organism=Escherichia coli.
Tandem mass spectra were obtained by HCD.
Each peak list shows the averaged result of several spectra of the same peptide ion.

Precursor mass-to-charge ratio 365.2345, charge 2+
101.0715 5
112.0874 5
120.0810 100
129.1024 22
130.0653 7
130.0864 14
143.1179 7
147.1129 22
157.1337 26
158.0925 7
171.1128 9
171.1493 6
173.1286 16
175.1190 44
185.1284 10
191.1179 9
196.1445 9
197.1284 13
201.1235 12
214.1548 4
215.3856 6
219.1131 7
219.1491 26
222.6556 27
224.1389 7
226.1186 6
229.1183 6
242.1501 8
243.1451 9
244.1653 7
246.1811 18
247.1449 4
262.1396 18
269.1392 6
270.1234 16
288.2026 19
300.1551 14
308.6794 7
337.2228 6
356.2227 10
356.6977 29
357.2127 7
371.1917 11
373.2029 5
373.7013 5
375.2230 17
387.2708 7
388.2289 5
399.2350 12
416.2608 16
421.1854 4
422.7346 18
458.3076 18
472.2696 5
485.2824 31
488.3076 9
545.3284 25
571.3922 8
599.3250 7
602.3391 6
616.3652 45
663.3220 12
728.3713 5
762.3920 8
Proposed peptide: ASLAVIR
Est. probability: 0.90
Matched intensity: 13%; Bond coverage: 5 of 6; Source protein: 8-amino-7-oxononanoate synthase (bioF, P12998); Location: 278-284
Ions assigned: 112.0874 = imm. R-NH3; 158.0925 = y_1-NH3; 175.1190 = y_1; 244.1653 = a_3; 288.2026 = y_2; 387.2708 = y_3; 458.3076 = y_4; 571.3922 = y_5